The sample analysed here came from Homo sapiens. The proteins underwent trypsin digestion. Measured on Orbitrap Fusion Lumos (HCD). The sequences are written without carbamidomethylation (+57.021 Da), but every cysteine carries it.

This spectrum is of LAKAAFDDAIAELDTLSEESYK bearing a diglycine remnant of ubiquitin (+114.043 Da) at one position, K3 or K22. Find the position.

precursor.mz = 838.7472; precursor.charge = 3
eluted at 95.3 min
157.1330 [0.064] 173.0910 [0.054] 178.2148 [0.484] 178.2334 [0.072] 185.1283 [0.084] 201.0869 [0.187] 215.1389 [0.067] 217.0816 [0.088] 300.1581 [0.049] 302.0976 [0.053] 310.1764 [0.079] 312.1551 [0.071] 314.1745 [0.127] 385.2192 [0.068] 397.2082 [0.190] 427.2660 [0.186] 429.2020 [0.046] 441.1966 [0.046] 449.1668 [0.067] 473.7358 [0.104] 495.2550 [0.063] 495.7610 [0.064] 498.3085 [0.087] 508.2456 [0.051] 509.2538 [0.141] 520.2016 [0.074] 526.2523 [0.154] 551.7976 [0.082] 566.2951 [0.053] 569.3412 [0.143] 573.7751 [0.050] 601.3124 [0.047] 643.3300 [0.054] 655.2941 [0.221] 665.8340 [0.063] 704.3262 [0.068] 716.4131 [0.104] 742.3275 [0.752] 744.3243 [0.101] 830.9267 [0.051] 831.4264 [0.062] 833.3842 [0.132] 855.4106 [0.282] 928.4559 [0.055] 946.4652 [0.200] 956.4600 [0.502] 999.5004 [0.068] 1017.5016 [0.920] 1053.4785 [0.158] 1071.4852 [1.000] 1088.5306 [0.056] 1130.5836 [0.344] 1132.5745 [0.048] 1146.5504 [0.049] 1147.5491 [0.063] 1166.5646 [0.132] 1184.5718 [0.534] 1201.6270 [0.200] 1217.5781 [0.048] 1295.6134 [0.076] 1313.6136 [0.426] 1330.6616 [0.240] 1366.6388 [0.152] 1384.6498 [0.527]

The evidence from y6 at 742.3275, b9 at 1017.5016 and y9 at 1071.4852 fits K3 and not K22. So it is K3: LAK(+114.04)AAFDDAIAELDTLSEESYK.

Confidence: firm, 99%
Assignments: 1071.4852 (y9), 1017.5016 (b9), 742.3275 (y6), 1184.5718 (y10), 1384.6498 (y12), 956.4600 (y8), 1313.6136 (y11), 1130.5836 (b10), 855.4106 (y7), 1330.6616 (b12), 655.2941 (y5), 946.4652 (b8), 1201.6270 (b11), 397.2082 (y3), 201.0869 (internal AE), 427.2660 (b3), 1053.4785 (y9-H2O), 526.2523 (y4), 1366.6388 (y12-H2O), 569.3412 (b5), 509.2538 (b9++), 1166.5646 (y10-H2O), 716.4131 (b6), 473.7358 (b8++), 217.0816 (internal DT), 498.3085 (b4), 185.1283 (b2), 310.1764 (y2), 1295.6134 (y11-H2O), 385.2192 (internal AK(+114.04)A), 999.5004 (b9-H2O), 215.1389 (internal TL), 449.1668 (internal AFDD), 157.1330 (a2), 665.8340 (b12++), 928.4559 (b8-H2O), 173.0910 (internal AE-CO), 302.0976 (internal DDA), 508.2456 (y4-H2O), 300.1581 (internal DAI), 601.3124 (b11++), 429.2020 (internal AELD)